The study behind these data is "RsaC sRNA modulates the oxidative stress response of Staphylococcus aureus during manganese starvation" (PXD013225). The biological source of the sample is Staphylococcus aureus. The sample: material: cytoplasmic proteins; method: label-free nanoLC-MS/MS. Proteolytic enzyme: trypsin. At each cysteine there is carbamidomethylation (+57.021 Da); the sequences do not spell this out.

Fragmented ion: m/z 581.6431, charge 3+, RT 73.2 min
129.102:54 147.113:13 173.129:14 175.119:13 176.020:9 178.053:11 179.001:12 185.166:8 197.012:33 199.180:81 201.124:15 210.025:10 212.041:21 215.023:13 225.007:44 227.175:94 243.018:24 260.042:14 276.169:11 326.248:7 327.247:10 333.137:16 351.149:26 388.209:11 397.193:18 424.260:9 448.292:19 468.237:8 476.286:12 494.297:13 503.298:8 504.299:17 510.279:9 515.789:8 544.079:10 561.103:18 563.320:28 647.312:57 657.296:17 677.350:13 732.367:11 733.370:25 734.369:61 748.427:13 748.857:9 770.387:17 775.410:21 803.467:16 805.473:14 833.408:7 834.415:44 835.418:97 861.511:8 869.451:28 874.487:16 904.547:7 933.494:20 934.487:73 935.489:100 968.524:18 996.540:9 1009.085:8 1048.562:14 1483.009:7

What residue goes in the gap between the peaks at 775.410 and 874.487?
With a residue mass of 99.068, valine (V) matches the gap of 99.077.

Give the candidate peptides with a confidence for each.
DRQQEIVVKGANETR (near certain)

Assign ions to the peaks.
y1+ at 175.119 | y2+ at 276.169 | y7++ at 388.209 | y6+ at 647.312 | b5+ at 657.296 | b13++ at 734.369 | b6+ at 770.387 | y7+ at 775.410 | b7+ at 869.451 | y8+ at 874.487 | b8+ at 968.524

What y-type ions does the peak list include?
y1, y2, y6, y7 and y8.

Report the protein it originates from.
DNA-directed RNA polymerase subunit beta' (rpoC, P0C1T4), residues 990 to 1004; it is shared, with other genes numbering 1.

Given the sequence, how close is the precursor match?
Against the calculated m/z of 581.6430, the error is +0.2 ppm.

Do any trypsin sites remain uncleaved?
missed=2; after R2 and K9.